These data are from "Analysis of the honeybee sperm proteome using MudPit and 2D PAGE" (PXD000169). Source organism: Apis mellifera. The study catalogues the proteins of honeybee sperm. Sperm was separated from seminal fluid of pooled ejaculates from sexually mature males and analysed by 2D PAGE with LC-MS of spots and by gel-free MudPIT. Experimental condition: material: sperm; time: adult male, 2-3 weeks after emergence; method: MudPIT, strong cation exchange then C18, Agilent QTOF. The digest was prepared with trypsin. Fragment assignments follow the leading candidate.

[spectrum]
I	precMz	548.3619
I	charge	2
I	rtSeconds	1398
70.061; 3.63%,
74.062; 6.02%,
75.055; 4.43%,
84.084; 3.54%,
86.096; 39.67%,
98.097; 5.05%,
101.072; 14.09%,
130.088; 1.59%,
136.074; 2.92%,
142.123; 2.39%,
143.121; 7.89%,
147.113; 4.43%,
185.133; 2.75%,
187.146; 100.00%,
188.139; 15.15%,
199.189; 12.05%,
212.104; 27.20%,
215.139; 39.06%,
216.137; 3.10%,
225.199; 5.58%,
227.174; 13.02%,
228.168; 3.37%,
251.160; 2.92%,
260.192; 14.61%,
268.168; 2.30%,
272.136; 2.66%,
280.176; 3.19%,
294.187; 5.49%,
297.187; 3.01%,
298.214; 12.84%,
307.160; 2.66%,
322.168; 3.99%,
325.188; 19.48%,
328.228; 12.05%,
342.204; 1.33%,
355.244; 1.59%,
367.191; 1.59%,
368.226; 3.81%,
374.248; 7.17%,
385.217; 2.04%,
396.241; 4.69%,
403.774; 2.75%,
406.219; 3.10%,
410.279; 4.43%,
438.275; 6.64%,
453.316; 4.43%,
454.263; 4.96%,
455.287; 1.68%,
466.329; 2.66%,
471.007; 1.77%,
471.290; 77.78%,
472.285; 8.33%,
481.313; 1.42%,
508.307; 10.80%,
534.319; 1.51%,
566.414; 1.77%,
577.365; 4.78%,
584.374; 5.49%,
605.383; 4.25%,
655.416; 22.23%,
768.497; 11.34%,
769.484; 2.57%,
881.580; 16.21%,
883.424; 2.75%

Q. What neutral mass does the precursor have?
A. 1094.709 Da = 2 × (m/z − 1.00728).

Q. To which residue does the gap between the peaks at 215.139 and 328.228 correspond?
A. With a residue mass of 113.084, leucine or isoleucine (L/I) matches the gap of 113.089.

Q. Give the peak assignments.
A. 147.113 y1 +K; 260.192 y2 +I; 374.248 y3 +N; 471.290 y4 +P; 584.374 y5 +L; 655.416 y6 +A; 768.497 y7 +L; 881.580 y8 +L; 215.139 b2 +TI; 328.228 b3 +L; 130.088 y1-NH3; 454.263 y4-NH3; 74.062 a1; 187.146 a2; 212.104 internal PN; 227.174 internal IL; 298.214 internal LLA; 325.188 internal LPN; 438.275 internal LPNI; 84.084 imm K-NH3; 86.096 imm L/I

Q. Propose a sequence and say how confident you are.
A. TILLALPNIK
Assignment confidence: 99%

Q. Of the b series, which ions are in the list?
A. b2 and b3.

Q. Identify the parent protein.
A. RNA-binding protein 25 (LOC100577453, A0A7M7MKU6), residues 126 to 135.

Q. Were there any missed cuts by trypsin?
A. The peptide contains none.